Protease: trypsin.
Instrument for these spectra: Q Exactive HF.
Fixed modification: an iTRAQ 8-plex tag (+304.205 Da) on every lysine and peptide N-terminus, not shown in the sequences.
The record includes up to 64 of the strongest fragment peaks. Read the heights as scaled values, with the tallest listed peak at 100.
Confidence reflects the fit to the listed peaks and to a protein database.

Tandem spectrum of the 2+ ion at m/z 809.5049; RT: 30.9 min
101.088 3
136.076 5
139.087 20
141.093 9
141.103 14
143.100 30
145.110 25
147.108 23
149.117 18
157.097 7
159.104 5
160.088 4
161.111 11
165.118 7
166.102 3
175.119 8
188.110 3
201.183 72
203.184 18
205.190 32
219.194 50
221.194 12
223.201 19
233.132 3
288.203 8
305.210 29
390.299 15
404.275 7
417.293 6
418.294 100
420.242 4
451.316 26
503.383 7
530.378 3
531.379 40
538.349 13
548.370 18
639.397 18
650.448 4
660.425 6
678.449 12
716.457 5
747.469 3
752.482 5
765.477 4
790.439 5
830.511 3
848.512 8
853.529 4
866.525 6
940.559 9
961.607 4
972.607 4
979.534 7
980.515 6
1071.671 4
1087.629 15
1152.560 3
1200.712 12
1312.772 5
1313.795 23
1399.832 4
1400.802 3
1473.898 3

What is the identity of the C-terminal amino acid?
Residue: lysine (K).

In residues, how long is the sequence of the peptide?
Number of residues: 9.

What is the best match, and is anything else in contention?
LIFSTITSK
How sure: 99%

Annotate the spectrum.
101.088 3 unassigned
136.076 5 unassigned
139.087 20 unassigned
141.093 9 unassigned
141.103 14 unassigned
143.100 30 unassigned
145.110 25 unassigned
147.108 23 unassigned
149.117 18 unassigned
157.097 7 unassigned
159.104 5 unassigned
160.088 4 unassigned
161.111 11 unassigned
165.118 7 unassigned
166.102 3 unassigned
175.119 8 unassigned
188.110 3 unassigned
201.183 72 unassigned
203.184 18 unassigned
205.190 32 unassigned
219.194 50 unassigned
221.194 12 unassigned
223.201 19 unassigned
233.132 3 unassigned
288.203 8 unassigned
305.210 29 cleaved tag
390.299 15 a1
404.275 7 unassigned
417.293 6 unassigned
418.294 100 b1
420.242 4 unassigned
451.316 26 y1
503.383 7 a2
530.378 3 unassigned
531.379 40 b2
538.349 13 y2
548.370 18 unassigned
639.397 18 y3
650.448 4 a3
660.425 6 unassigned
678.449 12 b3
716.457 5 unassigned
747.469 3 b4-18
752.482 5 y4
765.477 4 b4
790.439 5 unassigned
830.511 3 unassigned
848.512 8 b5-18
853.529 4 y5
866.525 6 b5
940.559 9 y6
961.607 4 b6-18
972.607 4 unassigned
979.534 7 unassigned
980.515 6 unassigned
1071.671 4 unassigned
1087.629 15 y7
1152.560 3 unassigned
1200.712 12 y8
1312.772 5 unassigned
1313.795 23 unassigned
1399.832 4 unassigned
1400.802 3 unassigned
1473.898 3 unassigned